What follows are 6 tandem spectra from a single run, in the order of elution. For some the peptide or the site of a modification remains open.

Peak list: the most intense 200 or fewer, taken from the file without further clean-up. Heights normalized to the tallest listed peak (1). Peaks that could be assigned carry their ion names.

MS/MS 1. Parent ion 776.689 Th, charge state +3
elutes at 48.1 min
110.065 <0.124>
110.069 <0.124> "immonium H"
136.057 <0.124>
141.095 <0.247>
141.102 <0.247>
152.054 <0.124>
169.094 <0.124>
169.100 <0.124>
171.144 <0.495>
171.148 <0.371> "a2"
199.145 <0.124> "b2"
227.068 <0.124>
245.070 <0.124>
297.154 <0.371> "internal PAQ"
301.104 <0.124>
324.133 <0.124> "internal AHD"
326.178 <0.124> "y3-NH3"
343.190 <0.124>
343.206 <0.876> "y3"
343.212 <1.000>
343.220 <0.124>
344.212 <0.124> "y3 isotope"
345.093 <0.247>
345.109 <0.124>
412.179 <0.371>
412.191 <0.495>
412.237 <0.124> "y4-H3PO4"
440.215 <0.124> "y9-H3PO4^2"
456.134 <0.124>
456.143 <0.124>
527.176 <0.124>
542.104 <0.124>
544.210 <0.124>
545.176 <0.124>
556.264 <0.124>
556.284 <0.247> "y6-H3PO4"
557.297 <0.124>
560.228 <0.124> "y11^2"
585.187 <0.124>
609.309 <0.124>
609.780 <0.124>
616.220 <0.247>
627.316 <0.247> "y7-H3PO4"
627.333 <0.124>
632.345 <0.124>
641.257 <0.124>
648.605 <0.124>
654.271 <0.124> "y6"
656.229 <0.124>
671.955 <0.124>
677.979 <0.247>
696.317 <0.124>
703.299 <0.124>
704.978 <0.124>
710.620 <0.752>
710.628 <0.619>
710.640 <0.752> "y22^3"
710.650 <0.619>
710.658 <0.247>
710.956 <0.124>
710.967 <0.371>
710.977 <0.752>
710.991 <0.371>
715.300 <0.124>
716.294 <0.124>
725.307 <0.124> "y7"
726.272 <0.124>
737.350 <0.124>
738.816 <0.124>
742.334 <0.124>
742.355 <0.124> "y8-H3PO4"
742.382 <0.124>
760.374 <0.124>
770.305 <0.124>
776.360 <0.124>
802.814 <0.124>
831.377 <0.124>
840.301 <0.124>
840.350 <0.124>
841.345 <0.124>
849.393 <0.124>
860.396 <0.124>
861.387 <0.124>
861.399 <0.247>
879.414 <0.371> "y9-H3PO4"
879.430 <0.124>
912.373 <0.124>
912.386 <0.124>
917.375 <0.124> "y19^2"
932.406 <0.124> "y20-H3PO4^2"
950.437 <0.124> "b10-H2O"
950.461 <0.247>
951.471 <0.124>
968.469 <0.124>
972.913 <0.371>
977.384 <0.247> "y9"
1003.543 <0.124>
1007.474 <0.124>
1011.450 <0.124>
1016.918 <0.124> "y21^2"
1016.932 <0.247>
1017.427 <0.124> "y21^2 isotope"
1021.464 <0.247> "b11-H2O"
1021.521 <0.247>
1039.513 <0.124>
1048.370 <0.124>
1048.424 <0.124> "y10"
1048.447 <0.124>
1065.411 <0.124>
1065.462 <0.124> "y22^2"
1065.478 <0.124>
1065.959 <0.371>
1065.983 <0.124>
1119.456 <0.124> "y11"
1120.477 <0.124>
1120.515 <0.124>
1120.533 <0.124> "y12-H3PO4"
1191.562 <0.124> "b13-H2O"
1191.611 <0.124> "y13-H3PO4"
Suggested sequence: VVPAQDGGDEAAVAAHDAGSS(ph)PAR, probability 0.90 / VVPAQDGGDEAAVAAHDAGS(ph)SPAR, probability 0.10
Too few site-determining ions to place the modification firmly.

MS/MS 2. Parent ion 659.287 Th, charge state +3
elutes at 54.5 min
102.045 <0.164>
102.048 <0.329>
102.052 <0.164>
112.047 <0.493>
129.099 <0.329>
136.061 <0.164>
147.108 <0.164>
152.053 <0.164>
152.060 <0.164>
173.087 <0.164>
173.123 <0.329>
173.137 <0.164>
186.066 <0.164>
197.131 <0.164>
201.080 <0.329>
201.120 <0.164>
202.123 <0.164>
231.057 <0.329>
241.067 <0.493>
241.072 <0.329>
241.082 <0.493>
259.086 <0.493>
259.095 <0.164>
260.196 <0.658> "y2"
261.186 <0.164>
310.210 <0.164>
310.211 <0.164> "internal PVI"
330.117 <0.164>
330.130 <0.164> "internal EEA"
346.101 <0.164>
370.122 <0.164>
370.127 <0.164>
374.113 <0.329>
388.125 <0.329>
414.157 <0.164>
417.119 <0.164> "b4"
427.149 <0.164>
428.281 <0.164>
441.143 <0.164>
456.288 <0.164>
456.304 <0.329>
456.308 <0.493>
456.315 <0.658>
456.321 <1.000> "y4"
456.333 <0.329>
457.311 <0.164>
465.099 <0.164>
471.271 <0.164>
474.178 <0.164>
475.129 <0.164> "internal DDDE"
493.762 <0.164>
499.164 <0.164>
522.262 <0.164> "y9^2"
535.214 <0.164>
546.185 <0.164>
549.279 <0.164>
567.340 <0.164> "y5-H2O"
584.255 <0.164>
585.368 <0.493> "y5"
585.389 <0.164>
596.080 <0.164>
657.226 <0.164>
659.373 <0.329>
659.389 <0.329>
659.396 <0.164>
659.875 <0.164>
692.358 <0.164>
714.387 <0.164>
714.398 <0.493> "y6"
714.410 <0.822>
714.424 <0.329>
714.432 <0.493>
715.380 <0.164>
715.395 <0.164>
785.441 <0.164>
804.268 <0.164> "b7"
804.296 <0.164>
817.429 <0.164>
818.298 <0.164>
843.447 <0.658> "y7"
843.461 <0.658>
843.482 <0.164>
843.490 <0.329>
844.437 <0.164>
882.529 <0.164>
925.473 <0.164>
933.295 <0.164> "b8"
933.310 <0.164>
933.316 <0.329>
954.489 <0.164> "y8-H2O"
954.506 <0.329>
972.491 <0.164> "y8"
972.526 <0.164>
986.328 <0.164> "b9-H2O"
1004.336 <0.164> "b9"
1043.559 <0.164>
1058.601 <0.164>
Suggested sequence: ADDDEEEEAEEEEPVIK, probability 0.99

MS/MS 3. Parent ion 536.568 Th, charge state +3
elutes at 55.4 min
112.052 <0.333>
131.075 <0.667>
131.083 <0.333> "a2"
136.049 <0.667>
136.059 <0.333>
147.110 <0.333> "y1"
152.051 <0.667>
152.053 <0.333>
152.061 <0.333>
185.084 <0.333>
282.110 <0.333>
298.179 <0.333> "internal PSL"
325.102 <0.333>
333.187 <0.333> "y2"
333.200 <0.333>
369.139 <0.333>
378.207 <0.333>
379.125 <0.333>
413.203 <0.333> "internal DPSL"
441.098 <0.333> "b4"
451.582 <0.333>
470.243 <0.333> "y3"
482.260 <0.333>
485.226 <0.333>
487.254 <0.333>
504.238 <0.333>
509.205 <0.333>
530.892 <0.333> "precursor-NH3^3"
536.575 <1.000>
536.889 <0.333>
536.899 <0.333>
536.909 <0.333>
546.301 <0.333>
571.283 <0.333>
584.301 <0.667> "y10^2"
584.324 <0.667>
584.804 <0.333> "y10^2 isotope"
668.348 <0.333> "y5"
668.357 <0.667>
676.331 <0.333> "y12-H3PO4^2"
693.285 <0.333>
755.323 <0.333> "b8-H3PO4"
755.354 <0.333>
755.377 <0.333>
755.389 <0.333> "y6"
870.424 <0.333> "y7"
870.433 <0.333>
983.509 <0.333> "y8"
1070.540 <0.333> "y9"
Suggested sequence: SAS(ph)DPSLDSPTHWK, probability 0.55 / S(ph)ASDPSLDSPTHWK, probability 0.40
Too few site-determining ions to place the modification firmly.

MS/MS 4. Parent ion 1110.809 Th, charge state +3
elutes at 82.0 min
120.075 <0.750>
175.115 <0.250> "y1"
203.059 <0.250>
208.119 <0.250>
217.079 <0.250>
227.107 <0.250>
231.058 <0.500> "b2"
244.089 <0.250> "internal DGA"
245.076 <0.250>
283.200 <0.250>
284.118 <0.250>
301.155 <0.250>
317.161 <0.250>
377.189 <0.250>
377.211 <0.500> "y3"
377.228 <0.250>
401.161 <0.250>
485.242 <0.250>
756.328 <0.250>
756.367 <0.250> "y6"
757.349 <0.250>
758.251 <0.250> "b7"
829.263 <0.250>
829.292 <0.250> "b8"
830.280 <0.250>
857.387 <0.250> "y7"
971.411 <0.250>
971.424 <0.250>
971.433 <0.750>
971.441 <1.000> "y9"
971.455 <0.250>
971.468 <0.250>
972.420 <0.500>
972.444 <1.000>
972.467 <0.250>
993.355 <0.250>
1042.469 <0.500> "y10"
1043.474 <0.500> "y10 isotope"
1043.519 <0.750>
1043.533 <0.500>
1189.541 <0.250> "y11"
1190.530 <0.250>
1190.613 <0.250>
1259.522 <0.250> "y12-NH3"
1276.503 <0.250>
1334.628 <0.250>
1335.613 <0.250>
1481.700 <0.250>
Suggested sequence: DDEDPEGAYDGAGAGSDDIFGSFAGGTYTDTTR, probability 0.90

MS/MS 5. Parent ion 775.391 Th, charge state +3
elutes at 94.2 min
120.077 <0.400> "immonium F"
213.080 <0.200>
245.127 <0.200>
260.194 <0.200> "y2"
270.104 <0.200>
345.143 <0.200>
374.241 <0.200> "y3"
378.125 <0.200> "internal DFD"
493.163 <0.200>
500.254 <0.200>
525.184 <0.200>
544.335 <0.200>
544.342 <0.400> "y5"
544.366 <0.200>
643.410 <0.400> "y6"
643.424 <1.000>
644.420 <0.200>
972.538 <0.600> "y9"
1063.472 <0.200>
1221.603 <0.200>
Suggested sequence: AAPFLDMSEQDFDDVVAVNLK, probability 0.90

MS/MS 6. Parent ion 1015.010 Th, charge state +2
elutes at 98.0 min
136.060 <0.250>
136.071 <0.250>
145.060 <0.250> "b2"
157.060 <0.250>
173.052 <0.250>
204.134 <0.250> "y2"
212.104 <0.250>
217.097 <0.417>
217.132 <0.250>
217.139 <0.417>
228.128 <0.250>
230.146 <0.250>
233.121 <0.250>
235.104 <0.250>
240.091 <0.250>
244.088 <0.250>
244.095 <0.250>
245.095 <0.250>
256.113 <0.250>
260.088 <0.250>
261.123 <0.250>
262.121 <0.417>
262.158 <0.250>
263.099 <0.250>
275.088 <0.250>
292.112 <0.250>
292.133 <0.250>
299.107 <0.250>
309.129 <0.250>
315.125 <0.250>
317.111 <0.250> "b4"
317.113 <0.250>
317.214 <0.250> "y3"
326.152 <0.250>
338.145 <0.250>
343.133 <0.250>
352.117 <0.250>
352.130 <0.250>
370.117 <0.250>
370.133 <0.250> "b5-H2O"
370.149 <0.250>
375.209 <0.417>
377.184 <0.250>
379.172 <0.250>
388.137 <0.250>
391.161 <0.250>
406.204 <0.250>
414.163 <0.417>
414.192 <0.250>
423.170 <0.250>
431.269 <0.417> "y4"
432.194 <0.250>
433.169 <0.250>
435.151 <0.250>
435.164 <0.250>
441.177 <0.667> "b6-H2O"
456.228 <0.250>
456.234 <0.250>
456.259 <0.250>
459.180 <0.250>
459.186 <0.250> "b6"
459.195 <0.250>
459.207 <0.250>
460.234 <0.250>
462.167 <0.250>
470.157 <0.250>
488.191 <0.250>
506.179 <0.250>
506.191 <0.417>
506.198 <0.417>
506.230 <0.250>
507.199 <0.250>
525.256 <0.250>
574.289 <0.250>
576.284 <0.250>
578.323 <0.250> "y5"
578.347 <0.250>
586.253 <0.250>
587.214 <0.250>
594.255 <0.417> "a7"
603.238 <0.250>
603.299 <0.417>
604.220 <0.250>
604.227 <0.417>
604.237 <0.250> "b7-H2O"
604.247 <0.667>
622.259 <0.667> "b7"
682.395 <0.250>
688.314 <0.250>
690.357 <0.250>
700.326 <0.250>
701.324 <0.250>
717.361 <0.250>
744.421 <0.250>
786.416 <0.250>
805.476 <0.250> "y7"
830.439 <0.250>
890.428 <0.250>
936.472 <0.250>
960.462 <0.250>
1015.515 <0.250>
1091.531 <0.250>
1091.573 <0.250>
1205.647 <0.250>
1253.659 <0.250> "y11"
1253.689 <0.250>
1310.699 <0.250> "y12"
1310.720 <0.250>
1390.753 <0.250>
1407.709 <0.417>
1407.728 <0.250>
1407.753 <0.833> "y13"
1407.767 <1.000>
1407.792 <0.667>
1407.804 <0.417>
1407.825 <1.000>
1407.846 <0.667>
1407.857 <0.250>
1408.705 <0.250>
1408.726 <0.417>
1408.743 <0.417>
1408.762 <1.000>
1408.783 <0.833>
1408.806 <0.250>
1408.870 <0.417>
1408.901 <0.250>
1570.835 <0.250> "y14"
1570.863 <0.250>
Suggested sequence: GSGDAAYPGGPFFNLFNLGK, probability 0.90

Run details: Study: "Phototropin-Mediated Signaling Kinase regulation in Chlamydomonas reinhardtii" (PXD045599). The sample material stems from Chlamydomonas reinhardtii. Phosphoproteomics of Chlamydomonas reinhardtii wild type and phototropin mutant cells to find kinases in the phototropin signaling pathway. Cells were dark acclimated and then exposed to blue light. Proteins were cut into peptides with trypsin. Instrument used: TripleTOF 5600.